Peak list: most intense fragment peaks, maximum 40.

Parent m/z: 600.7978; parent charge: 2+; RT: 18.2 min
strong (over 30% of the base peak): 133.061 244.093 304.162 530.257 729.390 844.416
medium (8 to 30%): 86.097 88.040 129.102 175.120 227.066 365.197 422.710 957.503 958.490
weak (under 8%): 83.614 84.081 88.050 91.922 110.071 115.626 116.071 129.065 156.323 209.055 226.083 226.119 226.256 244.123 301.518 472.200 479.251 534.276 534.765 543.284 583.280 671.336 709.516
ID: DQIDKAPEER, 0.99
Precursor mass error: +2.3 ppm | Share of listed intensity explained: 75% | Cleavages seen: 7 of 9 | From protein: Elongation factor Tu (tuf, A0ABY6ICY7) | Precursor neutral mass: 1199.581 Da | Stretches of unproven order: K5-A6, P7-E8
Peak labels: 84.081 imm K-NH3; 86.097 imm L/I; 88.040 a1+; 175.120 y1+; 226.083 b2-H2O+; 227.066 b2-NH3+; 244.093 b2+; 304.162 y2+; 365.197 y6++; 422.710 y7++; 472.200 b4+; 479.251 y8++; 530.257 y4+; 534.276 y9-H2O++; 534.765 y9-NH3++; 543.284 y9++; 671.336 b6+; 729.390 y6+; 844.416 y7+; 957.503 y8+

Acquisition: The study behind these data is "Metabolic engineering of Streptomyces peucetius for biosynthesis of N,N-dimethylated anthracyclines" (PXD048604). Sample origin: Streptomyces peucetius subsp. caesius. Digestion was done with trypsin. Fragmentation: HCD; instrument: Q Exactive HF.